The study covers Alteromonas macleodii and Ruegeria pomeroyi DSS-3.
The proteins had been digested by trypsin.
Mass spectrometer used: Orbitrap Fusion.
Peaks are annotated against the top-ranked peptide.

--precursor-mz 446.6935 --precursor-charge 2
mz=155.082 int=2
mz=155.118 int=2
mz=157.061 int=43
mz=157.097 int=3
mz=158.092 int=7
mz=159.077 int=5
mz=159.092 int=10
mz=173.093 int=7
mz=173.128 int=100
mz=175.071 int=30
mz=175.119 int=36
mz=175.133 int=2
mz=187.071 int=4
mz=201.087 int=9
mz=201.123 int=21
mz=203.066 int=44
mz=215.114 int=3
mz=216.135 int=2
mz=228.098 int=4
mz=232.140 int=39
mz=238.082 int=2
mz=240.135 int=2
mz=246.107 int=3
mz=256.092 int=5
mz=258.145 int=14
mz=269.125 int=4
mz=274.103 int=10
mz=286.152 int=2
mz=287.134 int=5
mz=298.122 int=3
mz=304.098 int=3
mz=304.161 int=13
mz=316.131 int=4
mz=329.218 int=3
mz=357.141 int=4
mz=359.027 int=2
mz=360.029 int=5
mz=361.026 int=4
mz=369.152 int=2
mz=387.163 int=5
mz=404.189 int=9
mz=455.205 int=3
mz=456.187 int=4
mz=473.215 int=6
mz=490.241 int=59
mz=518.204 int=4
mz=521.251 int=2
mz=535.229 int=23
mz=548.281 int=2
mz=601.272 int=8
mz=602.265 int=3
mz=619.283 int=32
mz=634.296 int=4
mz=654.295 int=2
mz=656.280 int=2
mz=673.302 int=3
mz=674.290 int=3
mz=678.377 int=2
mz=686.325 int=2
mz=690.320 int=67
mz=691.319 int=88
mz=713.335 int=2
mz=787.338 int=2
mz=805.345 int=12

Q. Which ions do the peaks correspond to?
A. 175.12 is y(1), 304.16 is y(2), 490.24 is y(3), 619.28 is y(4), 690.32 is y(5), 805.35 is y(6), 203.07 is b(2), 274.10 is b(3), 158.09 is y(1)-NH3, 286.15 is y(2)-H2O, 287.13 is y(2)-NH3, 473.22 is y(3)-NH3, 601.27 is y(4)-H2O, 787.34 is y(6)-H2O, 256.09 is b(3)-H2O, 175.07 is a(2), 246.11 is a(3), 159.08 is internal DA-CO, 173.09 is internal AE-CO, 187.07 is internal DA, 201.09 is internal AE, 316.13 is internal EW, 387.16 is internal AEW, 159.09 is W immonium

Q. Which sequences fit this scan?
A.
#1 SDAEWER - 99%
Probably mixed in: TVGVMGDGR, 2+, precursor 446.22. Ions: 201.12 is b(2), 232.14 is y(2), 258.15 is b(3), 404.19 is y(4), 535.23 is y(5), 634.30 is y(6), 691.32 is y(7)